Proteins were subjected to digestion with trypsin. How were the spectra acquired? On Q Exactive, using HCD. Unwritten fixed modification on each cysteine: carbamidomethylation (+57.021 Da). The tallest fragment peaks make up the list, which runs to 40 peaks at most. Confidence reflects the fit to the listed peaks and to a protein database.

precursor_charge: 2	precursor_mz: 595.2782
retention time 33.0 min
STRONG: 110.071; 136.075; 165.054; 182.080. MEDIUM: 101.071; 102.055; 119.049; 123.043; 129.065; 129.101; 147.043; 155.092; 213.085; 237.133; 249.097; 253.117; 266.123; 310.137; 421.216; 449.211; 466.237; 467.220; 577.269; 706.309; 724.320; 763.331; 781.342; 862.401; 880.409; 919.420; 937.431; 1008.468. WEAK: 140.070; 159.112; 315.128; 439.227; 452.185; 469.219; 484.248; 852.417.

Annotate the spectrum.
182.080  y1 +Y
253.117  y2 +A
310.137  y3 +G
467.220  b4
724.320  b6 +QE
781.342  b7 +G
880.409  b8 +V
937.431  b9 +G
469.219  b9²⁺
1008.468  b10 +A
213.085  b2-H2O
449.211  b4-H2O
577.269  b5-H2O
706.309  b6-H2O
763.331  b7-H2O
862.401  b8-H2O
919.420  b9-H2O
102.055  a1
439.227  a4
852.417  a8
129.065  internal GA
237.133  internal VH
266.123  internal HQ
315.128  internal QEG
452.185  internal HQEG
466.237  internal TVHQ
101.071  imm Q
110.071  imm H
136.075  imm Y

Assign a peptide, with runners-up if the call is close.
ETVHQEGVGAY
Match confidence: 99%
Lower-ranked matches: none